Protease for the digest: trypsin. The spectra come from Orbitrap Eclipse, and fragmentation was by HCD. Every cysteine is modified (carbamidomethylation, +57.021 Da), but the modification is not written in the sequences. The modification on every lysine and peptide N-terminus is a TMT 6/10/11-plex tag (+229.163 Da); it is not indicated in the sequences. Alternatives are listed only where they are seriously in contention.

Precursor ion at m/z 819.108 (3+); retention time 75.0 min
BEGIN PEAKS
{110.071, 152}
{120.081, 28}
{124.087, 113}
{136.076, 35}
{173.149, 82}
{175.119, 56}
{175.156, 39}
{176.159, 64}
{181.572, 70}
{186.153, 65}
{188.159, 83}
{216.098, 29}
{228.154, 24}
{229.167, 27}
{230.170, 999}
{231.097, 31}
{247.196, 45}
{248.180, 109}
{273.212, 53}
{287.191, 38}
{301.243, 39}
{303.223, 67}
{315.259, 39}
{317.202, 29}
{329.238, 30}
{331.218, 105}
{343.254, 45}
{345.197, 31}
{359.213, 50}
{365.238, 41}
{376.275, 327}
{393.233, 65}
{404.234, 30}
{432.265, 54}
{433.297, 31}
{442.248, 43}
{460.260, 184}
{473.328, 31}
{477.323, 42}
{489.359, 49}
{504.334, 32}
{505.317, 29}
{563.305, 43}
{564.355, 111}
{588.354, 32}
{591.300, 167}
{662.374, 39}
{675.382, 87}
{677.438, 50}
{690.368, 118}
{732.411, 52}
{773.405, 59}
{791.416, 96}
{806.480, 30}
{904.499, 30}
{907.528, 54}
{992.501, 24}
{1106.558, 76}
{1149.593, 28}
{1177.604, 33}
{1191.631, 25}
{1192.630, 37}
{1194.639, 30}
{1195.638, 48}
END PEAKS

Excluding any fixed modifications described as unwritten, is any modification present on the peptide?
None.

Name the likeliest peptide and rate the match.
TEMVTISDASQRTEISTK
Match confidence: high
Not ruled out: nothing close

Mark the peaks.
230.170 (cleaved tag) | 376.275 (y1) | 460.260 (b2) | 591.300 (b3) | 690.368 (b4) | 564.355 (y3) | 331.218 (b1) | 791.416 (b5) | 675.382 (y10(2+)) | 1106.558 (b8) | 303.223 (a1) | 773.405 (b5-H2O) | 907.528 (y6) | 432.265 (a2) | 677.438 (y4) | 563.305 (a3) | 442.248 (b2-H2O) | 477.323 (y2) | 662.374 (a4) | 1177.604 (b9) | 806.480 (y5) | 904.499 (b6) | 1149.593 (a9)

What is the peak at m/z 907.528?
It is y6 at m/z 907.528: the last 6 residues (TEISTK), charge 1+.

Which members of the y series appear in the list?
y1, y2, y3, y4, y5, y6 and y10.

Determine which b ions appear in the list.
b1, b2, b3, b4, b5, b6, b8 and b9.